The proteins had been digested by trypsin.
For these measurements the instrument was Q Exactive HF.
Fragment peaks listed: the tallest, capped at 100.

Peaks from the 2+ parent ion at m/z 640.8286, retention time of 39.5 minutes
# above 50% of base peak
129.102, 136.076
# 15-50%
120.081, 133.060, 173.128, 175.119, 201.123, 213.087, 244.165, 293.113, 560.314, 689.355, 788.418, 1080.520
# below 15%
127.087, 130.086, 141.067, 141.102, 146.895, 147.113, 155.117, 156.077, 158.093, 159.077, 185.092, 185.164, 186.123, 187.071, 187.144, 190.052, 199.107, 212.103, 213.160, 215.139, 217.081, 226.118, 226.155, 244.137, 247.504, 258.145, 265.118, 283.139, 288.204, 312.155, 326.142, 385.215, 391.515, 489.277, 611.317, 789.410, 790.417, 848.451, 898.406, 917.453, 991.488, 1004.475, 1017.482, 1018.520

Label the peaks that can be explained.
Y immonium = 136.076, a2 = 173.128, y1 = 175.119, b2 = 201.123, y7 = 689.355, y10 = 1080.520, y8 = 788.418, y6 = 560.314, y1-17 = 158.093, y5 = 489.277, y2 = 288.204, int(GSI) = 258.145

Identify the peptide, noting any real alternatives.
1) TVYEVEAGGSIR [0.99]

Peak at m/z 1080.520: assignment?
Peak m/z 1080.520 -> y10: the last 10 residues (YEVEAGGSIR), charge 1+.

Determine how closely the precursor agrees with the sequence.
Calculation gives m/z 640.8277, hence an error of +1.4 ppm.